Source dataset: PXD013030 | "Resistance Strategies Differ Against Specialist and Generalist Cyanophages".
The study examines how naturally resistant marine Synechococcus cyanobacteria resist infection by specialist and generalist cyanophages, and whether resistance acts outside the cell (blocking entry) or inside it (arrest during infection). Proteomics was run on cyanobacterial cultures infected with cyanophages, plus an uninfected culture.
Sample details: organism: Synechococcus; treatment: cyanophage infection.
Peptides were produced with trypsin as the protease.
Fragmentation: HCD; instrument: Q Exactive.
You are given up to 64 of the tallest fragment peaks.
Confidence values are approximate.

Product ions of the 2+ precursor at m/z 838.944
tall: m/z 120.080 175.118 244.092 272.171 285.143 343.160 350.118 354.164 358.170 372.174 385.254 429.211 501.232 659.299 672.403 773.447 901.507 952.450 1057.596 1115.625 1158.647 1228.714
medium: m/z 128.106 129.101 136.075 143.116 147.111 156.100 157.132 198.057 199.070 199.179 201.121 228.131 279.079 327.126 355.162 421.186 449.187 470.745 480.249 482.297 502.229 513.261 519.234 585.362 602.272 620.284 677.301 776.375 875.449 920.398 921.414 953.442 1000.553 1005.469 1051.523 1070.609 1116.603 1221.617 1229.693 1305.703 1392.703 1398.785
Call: [+42.0106]-IESFTGVQTSSLLPR
ID confidence: 90%
Modified residues: acetylation on the N-terminus; Molecular formula: C74H121N19O25; Calculated mass: 1675.8781 Da; Backbone bonds with an ion: 13 of 14; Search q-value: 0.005
Labelled peaks: 175.12 y1 +R | 272.17 y2 +P | 385.25 y3 +L | 585.36 y5 +SL | 672.40 y6 +S | 773.45 y7 +T | 901.51 y8 +Q | 1000.55 y9 +V | 1057.60 y10 +G | 1158.65 y11 +T | 1305.70 y12 +F | 156.10 b1 +[+42.0106]-I | 285.14 b2 +E | 372.17 b3 +S | 519.23 b4 +F | 620.28 b5 +T | 677.30 b6 +G | 776.38 b7 +V | 1005.47 b9 +QT | 354.16 b3-H2O | 501.23 b4-H2O | 602.27 b5-H2O | 659.30 b6-H2O | 128.11 a1 | 201.12 internal-SL | 228.13 internal-VQ | 120.08 imm F